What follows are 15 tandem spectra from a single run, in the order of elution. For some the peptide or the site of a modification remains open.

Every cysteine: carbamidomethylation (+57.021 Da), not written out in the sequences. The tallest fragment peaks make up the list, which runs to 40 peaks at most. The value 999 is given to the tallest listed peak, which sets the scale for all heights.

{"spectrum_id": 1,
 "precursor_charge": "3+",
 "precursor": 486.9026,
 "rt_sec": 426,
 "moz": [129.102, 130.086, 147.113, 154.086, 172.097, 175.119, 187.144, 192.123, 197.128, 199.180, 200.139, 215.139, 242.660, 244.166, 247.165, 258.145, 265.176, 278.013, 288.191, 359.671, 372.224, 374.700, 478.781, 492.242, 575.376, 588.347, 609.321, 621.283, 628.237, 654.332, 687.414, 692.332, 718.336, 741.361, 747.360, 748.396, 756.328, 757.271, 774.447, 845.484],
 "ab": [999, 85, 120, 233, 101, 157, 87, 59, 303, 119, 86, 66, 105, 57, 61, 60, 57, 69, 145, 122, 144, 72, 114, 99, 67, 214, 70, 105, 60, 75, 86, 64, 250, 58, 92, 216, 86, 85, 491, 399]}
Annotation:
- y1, 175.119
- y6++, 359.671
- y4, 492.242
- y5, 621.283
- b7, 654.332
- y6, 718.336
- b8, 741.361
Top hit: RPGGTQGSPEETSR (prob. 0.90)
Mods: none
Chemical formula: C57H95N21O24
Precursor error: +0.1 ppm
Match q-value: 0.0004
From protein: Transmembrane protein 143 (TMEM143, Q96AN5)

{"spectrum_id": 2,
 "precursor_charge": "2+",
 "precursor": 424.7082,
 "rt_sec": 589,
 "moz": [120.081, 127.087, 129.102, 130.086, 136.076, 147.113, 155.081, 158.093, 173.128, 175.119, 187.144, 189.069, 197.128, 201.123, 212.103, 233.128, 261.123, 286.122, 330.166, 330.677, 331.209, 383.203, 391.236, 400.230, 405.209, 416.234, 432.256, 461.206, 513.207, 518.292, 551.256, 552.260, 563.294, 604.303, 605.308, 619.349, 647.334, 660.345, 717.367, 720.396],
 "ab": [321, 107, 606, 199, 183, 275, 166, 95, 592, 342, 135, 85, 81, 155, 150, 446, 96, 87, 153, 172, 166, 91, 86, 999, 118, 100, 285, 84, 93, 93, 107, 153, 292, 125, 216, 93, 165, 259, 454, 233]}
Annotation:
- imm Y, 136.076
- y1-NH3, 158.093
- y1, 175.119
- b2, 189.069
- b3, 286.122
- y5++, 330.677
- y3-NH3, 383.203
- y3, 400.230
- y4, 563.294
- y5, 660.345
- y6, 717.367
Top hit: MGPYPQR (prob. 0.99)
Mods: none
Chemical formula: C37H57N11O10S
Precursor error: +0.9 ppm
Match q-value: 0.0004
From protein: Hypoxia up-regulated protein 1 (HYOU1, Q9Y4L1)

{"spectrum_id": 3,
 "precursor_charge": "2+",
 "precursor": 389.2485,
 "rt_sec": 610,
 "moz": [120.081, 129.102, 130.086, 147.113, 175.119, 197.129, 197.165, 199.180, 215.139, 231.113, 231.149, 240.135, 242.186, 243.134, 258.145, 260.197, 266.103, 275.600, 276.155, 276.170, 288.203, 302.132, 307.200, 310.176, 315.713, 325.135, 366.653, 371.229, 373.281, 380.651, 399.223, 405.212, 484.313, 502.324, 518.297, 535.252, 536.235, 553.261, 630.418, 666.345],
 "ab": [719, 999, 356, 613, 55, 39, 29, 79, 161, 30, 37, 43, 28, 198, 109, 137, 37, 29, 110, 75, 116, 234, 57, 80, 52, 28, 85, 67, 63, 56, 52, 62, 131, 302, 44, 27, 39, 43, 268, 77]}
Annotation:
- imm F, 120.081
- y1-H2O, 129.102
- y1-NH3, 130.086
- y1, 147.113
- b3-H2O, 240.135
- y2-H2O, 242.186
- b3, 258.145
- y2, 260.197
- y3, 373.281
- b4, 405.212
- b5, 518.297
Top hit: GISFIIK (prob. 0.85) / GLSFLLK (prob. 0.05)
Mass alone cannot separate the I and L versions.
Mods: none
Chemical formula: C38H64N8O9
Precursor error: +3.6 ppm

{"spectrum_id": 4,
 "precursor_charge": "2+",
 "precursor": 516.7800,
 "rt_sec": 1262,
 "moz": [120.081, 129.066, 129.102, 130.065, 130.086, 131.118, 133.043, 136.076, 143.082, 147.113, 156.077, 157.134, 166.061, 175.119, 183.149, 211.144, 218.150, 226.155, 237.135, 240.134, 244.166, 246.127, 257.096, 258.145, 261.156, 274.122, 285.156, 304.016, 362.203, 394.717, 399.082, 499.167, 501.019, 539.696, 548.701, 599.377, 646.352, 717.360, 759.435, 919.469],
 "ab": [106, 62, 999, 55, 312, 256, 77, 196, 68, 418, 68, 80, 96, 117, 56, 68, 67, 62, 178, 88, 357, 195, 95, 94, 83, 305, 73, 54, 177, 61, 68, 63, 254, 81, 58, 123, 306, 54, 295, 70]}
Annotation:
- y1-H2O, 129.102
- y1-NH3, 130.086
- imm C(cam), 133.043
- y1, 147.113
- a2, 246.127
- y2, 261.156
- b2, 274.122
- internal IGN, 285.156
- y3, 362.203
- y6, 646.352
- y7, 759.435
- y8, 919.469
Top hit: LCIGNITNK (prob. 0.99)
Mods: only the fixed ones
Chemical formula: C43H77N13O14S
Precursor error: +2.0 ppm
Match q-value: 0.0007
From protein: Adaptin ear-binding coat-associated protein 1 (NECAP1, Q8NC96)

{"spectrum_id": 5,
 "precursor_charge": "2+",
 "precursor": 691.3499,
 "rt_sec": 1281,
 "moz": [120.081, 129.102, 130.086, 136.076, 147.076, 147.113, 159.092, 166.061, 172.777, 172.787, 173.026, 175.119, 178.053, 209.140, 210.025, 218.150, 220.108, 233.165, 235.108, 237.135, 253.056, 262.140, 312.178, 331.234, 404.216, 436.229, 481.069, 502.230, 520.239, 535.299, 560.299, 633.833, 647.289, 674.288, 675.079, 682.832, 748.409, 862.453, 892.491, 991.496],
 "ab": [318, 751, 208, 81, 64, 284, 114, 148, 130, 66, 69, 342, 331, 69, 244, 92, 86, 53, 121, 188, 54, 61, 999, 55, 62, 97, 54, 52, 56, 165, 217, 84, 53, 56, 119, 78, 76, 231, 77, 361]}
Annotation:
- imm F, 120.081
- y1, 175.119
- a2, 235.108
- y3, 436.229
- b4-H2O, 502.230
- b4, 520.239
- y4, 535.299
- y9++, 560.299
- y10++, 633.833
- p-NH3++, 682.832
- y6, 748.409
- y7, 862.453
- y8, 991.496
Top hit: DFKENNVVFNR (prob. 0.99)
Mods: none
Chemical formula: C61H92N18O19
Precursor error: +4.8 ppm
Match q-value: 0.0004
From protein: Mitochondrial import inner membrane translocase subunit TIM44 (TIMM44, O43615)

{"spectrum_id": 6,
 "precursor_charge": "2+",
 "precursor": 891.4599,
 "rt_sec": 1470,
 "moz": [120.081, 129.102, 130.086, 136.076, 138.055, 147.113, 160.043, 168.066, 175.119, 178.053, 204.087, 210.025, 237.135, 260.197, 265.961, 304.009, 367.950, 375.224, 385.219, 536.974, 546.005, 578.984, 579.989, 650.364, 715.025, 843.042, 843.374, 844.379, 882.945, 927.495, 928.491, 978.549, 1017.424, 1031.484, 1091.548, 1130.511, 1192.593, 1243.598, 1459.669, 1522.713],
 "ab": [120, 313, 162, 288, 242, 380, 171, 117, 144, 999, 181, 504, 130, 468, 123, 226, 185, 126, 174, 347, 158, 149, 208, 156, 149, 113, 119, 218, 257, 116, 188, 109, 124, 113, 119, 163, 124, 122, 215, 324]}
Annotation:
- y1-H2O, 129.102
- y1-NH3, 130.086
- imm Y, 136.076
- y1, 147.113
- y2, 260.197
- y3, 375.224
- b3, 385.219
- p-NH3++, 882.945
- b8, 928.491
- b9, 1091.548
- b10, 1192.593
- b13, 1522.713
Top hit: RLDINTNTYTSQDLK (prob. 0.99)
Mods: none
Chemical formula: C75H124N22O28
Precursor error: +5.4 ppm
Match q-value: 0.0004
From protein: Nucleotide exchange factor SIL1 (SIL1, Q9H173)

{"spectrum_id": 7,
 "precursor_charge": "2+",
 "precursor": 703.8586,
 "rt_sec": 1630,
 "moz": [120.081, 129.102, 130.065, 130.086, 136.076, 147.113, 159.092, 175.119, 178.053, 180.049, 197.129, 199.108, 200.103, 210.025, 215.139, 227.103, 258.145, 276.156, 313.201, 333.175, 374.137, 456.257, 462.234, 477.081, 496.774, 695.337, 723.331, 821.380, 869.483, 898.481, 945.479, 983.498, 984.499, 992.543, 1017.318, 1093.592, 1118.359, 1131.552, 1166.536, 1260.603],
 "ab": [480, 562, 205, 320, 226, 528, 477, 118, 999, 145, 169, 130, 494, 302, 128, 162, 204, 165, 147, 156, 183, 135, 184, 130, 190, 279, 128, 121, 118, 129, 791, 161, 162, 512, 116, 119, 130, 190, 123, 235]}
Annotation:
- imm F, 120.081
- a2, 129.102
- y1-NH3, 130.086
- y1, 147.113
- imm W, 159.092
- internal PV, 197.129
- y2-H2O, 258.145
- y2, 276.156
- b3, 313.201
- y3, 462.234
- p-NH3++, 695.337
- b9, 945.479
- b10, 1131.552
- b11, 1260.603
Top hit: GVRPVSFSDWEK (prob. 0.90)
Mods: none
Chemical formula: C64H95N17O19
Precursor error: +2.6 ppm
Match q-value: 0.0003
From protein: NADPH:adrenodoxin oxidoreductase, mitochondrial (FDXR, P22570)

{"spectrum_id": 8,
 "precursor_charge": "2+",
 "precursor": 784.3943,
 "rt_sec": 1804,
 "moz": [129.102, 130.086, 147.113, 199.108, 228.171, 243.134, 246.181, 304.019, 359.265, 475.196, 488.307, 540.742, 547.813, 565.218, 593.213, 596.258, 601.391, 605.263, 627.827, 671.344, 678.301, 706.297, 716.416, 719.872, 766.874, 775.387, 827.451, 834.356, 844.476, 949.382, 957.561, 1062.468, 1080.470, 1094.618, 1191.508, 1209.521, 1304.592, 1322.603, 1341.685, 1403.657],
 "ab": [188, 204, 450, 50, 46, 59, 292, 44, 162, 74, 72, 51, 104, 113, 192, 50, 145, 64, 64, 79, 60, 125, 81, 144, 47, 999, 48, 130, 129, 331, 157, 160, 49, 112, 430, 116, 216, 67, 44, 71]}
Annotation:
- y1-H2O, 129.102
- y1-NH3, 130.086
- y1, 147.113
- a2, 199.108
- y2-H2O, 228.171
- internal LE, 243.134
- y2, 246.181
- y3, 359.265
- b8-H2O++, 475.196
- y4, 488.307
- b9++, 540.742
- y9++, 547.813
- b5-H2O, 593.213
- b10-H2O++, 596.258
- y5, 601.391
- b10++, 605.263
- y10++, 627.827
- y11++, 671.344
- b6-H2O, 706.297
- y6, 716.416
- y12++, 719.872
- p-H2O++, 775.387
- y7-NH3, 827.451
- b7-H2O, 834.356
- y7, 844.476
- b8-H2O, 949.382
- y8, 957.561
- b9-H2O, 1062.468
- b9, 1080.470
- y9, 1094.618
- b10-H2O, 1191.508
- b10, 1209.521
- b11-H2O, 1304.592
- b11, 1322.603
- y11, 1341.685
- b12-H2O, 1403.657
Top hit: EPSCHLQDLELVK (prob. 0.99)
Mods: only the fixed ones
Chemical formula: C67H110N18O23S
Precursor error: +1.8 ppm
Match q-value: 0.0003
From protein: NACHT, LRR and PYD domains-containing protein 5 (NLRP5, P59047)

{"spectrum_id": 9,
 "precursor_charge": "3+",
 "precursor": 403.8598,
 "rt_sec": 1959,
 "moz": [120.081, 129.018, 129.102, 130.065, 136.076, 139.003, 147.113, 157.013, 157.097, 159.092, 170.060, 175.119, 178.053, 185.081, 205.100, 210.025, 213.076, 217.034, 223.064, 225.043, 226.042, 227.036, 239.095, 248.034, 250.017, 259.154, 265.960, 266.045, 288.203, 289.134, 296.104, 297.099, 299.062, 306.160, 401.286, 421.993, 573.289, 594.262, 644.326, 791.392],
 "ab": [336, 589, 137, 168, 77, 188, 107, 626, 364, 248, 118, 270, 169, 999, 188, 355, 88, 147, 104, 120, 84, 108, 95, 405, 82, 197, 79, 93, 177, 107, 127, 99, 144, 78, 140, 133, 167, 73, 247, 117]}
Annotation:
- imm F, 120.081
- imm W, 159.092
- y1, 175.119
- a2, 205.100
- y5, 573.289
- y6, 644.326
- y7, 791.392
Top hit: TMWFAGGFHR (prob. 0.90)
Mods: none
Chemical formula: C57H76N16O12S
Precursor error: +2.2 ppm
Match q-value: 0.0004
From protein: Lysophosphatidylcholine acyltransferase 1 (LPCAT1, Q8NF37)

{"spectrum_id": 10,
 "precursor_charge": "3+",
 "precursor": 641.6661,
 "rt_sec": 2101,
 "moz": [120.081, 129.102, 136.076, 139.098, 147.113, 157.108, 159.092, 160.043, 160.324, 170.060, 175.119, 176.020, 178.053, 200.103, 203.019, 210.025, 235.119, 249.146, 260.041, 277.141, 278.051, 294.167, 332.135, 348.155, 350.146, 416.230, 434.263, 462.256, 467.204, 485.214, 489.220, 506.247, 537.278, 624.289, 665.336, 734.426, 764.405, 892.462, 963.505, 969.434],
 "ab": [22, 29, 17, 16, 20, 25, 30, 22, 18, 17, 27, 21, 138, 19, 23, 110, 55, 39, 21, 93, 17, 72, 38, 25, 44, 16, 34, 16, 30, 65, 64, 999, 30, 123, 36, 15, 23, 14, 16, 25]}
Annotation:
- imm F, 120.081
- y1-H2O, 157.108
- y1, 175.119
- y5, 537.278
- y6, 665.336
- y7, 764.405
- y8, 892.462
- y9, 963.505
Top hit: GGPPPAAAAAAQAQVQGASFR (prob. 0.90)
Mods: none
Chemical formula: C83H131N27O26
Precursor error: +0.3 ppm
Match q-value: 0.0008
From protein: Testis development-related protein (TDRP, Q86YL5)

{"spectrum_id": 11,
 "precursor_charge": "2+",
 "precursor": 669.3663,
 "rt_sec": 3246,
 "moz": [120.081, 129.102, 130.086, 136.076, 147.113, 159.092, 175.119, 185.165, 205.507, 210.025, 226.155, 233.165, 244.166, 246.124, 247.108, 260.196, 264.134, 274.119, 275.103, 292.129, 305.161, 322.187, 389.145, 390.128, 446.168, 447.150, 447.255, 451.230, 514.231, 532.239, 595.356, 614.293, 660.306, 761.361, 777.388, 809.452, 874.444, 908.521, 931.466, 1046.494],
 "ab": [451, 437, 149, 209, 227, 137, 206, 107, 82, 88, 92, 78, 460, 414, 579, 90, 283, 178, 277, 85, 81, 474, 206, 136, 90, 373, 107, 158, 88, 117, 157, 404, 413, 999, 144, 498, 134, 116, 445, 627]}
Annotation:
- imm F, 120.081
- y1-H2O, 129.102
- y1-NH3, 130.086
- y1, 147.113
- imm W, 159.092
- y2-H2O, 226.155
- y2, 244.166
Top hit: KFTFGLDWVPK (prob. 0.60)
Likely co-fragmented peptide: QYDGIFYEFR, 2+, precursor 669.31. Ions: y1 175.119, b2 292.129, y2 322.187, y3 451.230, y4 614.293, y5 761.361, y6 874.444, y7 931.466, y8 1046.494

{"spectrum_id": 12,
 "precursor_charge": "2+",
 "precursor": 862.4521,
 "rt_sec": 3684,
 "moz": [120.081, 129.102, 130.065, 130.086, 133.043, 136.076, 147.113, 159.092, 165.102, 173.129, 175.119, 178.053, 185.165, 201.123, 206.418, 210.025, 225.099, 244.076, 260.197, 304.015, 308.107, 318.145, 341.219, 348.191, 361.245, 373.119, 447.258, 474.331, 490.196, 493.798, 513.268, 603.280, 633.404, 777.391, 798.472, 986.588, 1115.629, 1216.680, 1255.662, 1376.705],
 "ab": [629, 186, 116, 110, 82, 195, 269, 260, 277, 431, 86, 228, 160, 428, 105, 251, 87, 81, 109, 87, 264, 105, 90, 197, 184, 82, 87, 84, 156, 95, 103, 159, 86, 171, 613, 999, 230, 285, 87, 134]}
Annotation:
- imm F, 120.081
- y1-H2O, 129.102
- y1-NH3, 130.086
- imm C(cam), 133.043
- y1, 147.113
- a2, 173.129
- b2, 201.123
- y2, 260.197
- internal FC, 308.107
- internal NLL, 341.219
- b3, 348.191
- y3, 361.245
- y4, 474.331
- y9++, 493.798
- internal PTSNL, 513.268
- y9, 986.588
- y10, 1115.629
- y11, 1216.680
- y12, 1376.705
Top hit: SIFCTEPTSNLLTLK (prob. 0.99)
Mods: only the fixed ones
Chemical formula: C76H126N18O25S
Precursor error: +2.0 ppm
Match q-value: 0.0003
From protein: Adenosine deaminase domain-containing protein 1 (ADAD1, Q96M93)

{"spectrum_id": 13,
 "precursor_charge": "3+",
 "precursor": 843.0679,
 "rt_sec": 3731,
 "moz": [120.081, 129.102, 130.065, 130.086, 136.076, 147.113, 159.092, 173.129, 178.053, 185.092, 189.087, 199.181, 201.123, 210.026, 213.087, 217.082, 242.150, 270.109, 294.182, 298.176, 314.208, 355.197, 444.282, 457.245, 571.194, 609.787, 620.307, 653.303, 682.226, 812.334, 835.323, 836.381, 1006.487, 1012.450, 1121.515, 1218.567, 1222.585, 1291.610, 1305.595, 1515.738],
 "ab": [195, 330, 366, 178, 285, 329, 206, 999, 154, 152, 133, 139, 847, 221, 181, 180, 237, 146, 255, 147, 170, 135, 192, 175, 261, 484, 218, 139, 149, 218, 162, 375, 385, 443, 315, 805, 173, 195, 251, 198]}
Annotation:
- imm F, 120.081
- y1-H2O, 129.102
- y1-NH3, 130.086
- imm Y, 136.076
- y1, 147.113
- a2, 173.129
- internal SP, 185.092
- internal SE-CO, 189.087
- b2, 201.123
- internal DP, 213.087
- internal SE, 217.082
- internal LQ, 242.150
- internal PDG, 270.109
- y2, 294.182
- internal PLS, 298.176
- b3, 314.208
- y3, 457.245
- y10++, 609.787
- y4, 620.307
- y11++, 653.303
- y6, 836.381
- y8, 1006.487
- b9, 1012.450
- y9, 1121.515
- y10, 1218.567
- b11, 1222.585
- b12-H2O, 1291.610
- y11, 1305.595
- y13, 1515.738
Top hit: SLLQACSHDPLSPDGLSEYYFK (prob. 0.99)
Mods: only the fixed ones
Chemical formula: C113H167N27O37S
Precursor error: +3.2 ppm
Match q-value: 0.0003
From protein: Cytoplasmic polyadenylation element-binding protein 1 (CPEB1, Q9BZB8)

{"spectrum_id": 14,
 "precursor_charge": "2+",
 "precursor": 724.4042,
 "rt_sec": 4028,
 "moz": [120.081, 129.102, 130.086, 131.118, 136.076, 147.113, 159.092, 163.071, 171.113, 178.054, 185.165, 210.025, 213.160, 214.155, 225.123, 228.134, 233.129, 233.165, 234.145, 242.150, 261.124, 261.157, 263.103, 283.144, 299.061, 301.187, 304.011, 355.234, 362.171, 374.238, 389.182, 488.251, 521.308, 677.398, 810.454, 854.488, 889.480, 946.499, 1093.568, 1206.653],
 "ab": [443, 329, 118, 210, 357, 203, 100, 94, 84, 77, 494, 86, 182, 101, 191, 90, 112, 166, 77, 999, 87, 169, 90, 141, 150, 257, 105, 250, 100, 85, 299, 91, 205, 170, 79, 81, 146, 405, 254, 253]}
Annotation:
- imm F, 120.081
- y1-H2O, 129.102
- y1-NH3, 130.086
- y1, 147.113
- a2, 214.155
- b2-NH3, 225.123
- internal LN, 228.134
- b2, 242.150
- y2, 261.157
- b3, 355.234
- y3, 374.238
- y4, 521.308
- y6, 677.398
- y8, 889.480
- y9, 946.499
- y10, 1093.568
- y11, 1206.653
Top hit: IQLFGPDGVFLNK (prob. 0.99)
Mods: none
Chemical formula: C69H106N16O18
Precursor error: +4.7 ppm
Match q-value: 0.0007
From protein: E3 ubiquitin-protein ligase TRIM71 (TRIM71, Q2Q1W2)

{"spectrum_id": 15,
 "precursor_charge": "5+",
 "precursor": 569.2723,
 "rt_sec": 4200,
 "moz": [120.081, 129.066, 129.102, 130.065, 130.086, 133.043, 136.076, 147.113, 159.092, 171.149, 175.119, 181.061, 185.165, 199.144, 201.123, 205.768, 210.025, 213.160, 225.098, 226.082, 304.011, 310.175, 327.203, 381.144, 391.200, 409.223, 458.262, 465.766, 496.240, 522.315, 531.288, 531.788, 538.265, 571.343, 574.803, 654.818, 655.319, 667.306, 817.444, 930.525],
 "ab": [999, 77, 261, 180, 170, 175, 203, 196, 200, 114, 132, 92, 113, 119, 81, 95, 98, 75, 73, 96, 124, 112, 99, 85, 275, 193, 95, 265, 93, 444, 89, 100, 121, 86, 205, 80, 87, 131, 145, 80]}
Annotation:
- imm F, 120.081
- imm C(cam), 133.043
- imm W, 159.092
- y1, 175.119
- y7++, 409.223
- b4, 458.262
- y8++, 465.766
- y4, 522.315
- y9++, 531.288
- y9++ M+1, 531.788
- b5, 571.343
- y10++, 574.803
- y11++, 654.818
- y11++ M+1, 655.319
- y7, 817.444
- y8, 930.525
Top hit: DKTLIEEQWEDFCSMLGTHPHLR (prob. 0.90)
Mods: only the fixed ones
Chemical formula: C124H188N34O39S2
Precursor error: +1.3 ppm
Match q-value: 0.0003
From protein: NACHT, LRR and PYD domains-containing protein 5 (NLRP5, P59047)

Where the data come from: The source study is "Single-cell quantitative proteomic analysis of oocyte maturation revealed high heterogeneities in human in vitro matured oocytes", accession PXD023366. The material is from Homo sapiens. The sample: material: oocyte (single cell); time: germinal vesicle stage; treatment: none (immature). The digestion used trypsin. Mass spectrometer Q Exactive HF, fragmentation HCD.